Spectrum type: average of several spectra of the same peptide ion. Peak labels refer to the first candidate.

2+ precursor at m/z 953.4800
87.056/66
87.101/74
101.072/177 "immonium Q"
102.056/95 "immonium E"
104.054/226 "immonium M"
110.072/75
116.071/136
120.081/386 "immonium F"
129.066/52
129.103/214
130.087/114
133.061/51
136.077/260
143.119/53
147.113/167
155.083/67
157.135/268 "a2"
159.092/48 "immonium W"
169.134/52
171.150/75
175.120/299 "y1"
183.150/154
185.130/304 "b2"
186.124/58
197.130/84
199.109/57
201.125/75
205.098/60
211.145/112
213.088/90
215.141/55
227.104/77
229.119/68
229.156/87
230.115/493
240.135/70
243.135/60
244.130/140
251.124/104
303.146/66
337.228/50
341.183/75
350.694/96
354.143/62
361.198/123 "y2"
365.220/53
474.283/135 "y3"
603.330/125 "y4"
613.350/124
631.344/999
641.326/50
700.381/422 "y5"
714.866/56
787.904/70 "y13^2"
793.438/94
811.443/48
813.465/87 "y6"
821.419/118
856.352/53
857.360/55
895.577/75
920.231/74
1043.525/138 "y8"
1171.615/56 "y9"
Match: LAM(ox)FGAQKDDLPEIWR, probability 0.99
Mods: oxidation on M3; Elemental formula: C86H132N22O25S; Calculated monoisotopic mass: 1904.9455 Da; Bonds covered: 10 of 15; Source protein: Nitrite reductase (NADH) large subunit (nirB, P08201); Location: 603-618; Protein's organism: Escherichia coli; Residues the ladder does not order: L1-A2, F4-Q7

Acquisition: The biological source of the sample is Escherichia coli. Frag. method: HCD.